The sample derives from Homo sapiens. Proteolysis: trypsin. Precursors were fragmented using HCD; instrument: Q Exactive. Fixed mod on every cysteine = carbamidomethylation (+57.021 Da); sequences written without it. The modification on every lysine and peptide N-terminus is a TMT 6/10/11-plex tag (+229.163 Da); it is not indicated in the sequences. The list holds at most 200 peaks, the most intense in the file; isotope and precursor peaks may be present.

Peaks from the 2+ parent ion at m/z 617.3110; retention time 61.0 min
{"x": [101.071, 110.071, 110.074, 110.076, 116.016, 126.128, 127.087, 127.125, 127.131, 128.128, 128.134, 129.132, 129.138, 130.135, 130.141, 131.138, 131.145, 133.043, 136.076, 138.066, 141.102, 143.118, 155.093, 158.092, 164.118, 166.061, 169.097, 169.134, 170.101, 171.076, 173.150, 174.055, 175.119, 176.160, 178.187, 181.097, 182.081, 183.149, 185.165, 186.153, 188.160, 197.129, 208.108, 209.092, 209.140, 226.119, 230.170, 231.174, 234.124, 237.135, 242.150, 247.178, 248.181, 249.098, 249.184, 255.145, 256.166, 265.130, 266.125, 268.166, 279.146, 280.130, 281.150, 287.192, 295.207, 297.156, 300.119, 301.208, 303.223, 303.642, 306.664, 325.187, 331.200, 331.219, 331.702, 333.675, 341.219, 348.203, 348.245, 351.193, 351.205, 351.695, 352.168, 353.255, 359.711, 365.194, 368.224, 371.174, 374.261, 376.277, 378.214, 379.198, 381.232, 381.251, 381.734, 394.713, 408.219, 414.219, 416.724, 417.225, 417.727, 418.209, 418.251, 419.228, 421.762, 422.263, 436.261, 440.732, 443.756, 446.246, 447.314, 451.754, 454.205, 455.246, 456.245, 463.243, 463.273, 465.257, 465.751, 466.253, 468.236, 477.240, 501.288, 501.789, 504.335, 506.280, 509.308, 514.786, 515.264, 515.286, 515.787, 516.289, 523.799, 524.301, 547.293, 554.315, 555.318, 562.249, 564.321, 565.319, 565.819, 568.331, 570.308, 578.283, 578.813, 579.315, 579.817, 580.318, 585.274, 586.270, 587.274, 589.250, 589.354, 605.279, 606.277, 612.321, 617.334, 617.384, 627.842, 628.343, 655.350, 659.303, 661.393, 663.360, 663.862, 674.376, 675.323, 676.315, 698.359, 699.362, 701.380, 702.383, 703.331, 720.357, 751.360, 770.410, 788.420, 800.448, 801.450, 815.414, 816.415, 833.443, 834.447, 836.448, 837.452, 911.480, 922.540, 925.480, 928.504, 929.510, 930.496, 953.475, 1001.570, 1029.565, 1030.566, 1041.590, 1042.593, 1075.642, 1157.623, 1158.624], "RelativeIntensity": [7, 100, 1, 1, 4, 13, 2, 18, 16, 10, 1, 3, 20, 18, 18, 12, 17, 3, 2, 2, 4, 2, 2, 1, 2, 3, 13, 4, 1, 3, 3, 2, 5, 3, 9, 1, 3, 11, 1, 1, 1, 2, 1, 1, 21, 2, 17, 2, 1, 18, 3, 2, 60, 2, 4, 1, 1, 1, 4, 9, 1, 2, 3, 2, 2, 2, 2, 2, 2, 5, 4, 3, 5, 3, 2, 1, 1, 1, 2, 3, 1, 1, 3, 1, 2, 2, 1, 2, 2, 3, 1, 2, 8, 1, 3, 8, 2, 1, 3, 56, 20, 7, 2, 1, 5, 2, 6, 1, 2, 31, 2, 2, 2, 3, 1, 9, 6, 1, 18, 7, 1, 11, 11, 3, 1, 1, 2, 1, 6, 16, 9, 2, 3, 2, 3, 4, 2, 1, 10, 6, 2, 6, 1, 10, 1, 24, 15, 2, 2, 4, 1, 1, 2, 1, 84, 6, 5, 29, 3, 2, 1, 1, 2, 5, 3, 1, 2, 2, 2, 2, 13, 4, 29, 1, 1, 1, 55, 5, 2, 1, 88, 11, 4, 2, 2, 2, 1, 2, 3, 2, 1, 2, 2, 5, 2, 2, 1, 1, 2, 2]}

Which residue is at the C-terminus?
Y, tyrosine.

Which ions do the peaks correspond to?
110.07 is H immonium; 126.13 is tag reporter; 127.13 is tag reporter; 127.13 is tag reporter; 128.13 is tag reporter; 128.13 is tag reporter; 129.13 is tag reporter; 129.14 is tag reporter; 130.14 is tag reporter; 130.14 is tag reporter; 131.14 is tag reporter; 131.15 is tag reporter; 133.04 is C(cam) immonium; 136.08 is Y immonium; 182.08 is y1; 230.17 is tag ion; 231.17 is tag ion M+1; 281.15 is y2; 303.22 is a1; 331.22 is b1; 348.20 is internal PIH; 371.17 is internal CPI; 418.21 is y3; 418.25 is a2; 446.25 is b2; 468.24 is b6-H2O++; 477.24 is b6++; 578.28 is a3; 606.28 is b3; 703.33 is b4; 788.42 is a5; 816.42 is b5; 925.48 is a6; 953.48 is b6

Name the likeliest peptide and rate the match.
#1 TDCPIHVY (near certain, 98%)

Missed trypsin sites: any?
It has none.

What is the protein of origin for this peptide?
Collagen alpha-2(VI) chain (COL6A2, P12110), residues 41 to 48.

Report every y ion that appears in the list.
y1, y2 and y3.

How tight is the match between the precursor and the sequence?
The calculated m/z is 617.3104, so the error is +1.0 ppm.